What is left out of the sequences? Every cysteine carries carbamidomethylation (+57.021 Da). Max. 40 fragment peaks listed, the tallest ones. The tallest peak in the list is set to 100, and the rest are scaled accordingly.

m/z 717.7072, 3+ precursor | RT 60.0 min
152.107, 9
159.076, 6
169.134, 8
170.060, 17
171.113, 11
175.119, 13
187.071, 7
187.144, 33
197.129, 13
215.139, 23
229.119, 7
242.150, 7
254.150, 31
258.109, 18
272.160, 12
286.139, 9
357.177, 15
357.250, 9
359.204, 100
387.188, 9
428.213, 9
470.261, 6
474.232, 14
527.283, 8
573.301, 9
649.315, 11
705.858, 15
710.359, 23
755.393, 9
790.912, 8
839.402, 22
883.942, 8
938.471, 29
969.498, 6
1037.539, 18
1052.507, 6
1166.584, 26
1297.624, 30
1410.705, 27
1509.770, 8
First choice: LTGLDAAVLMEVVEHVDPSR
Probability correct: 0.99
Modifications: none; Mass error: -2.0 ppm; Bond coverage: 16 of 19; Protein: Small RNA 2'-O-methyltransferase (FRAAL0279, Q0RTY9); Position in protein: 367-386; Organism: Frankia alni; Measured neutral mass: 2150.100 Da; Order taken from the database: L1-T2, D5-A6, P18-S19
Assigned peaks: {"159.076": "internal TG", "171.113": "internal GL", "175.119": "y1", "187.071": "internal DA", "187.144": "a2", "197.129": "b2-H2O", "215.139": "b2", "229.119": "internal LD", "242.150": "internal AAV", "254.150": "b3-H2O", "258.109": "internal DAA", "272.160": "b3", "286.139": "internal GLD", "357.177": "internal GLDA", "359.204": "y3", "387.188": "internal TGLD", "474.232": "y4", "573.301": "y5", "649.315": "y11²⁺", "705.858": "y12²⁺", "710.359": "y6", "755.393": "y13²⁺", "790.912": "y14²⁺", "839.402": "y7", "883.942": "y16²⁺", "938.471": "y8", "1037.539": "y9", "1166.584": "y10", "1297.624": "y11", "1410.705": "y12", "1509.770": "y13"}

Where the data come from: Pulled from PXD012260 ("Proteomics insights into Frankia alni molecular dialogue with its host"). This sample is of Frankia alni ACN14a origin. Conditions of this sample: strain: ACN14a. For digestion, trypsin was used. Instrument used: Q Exactive.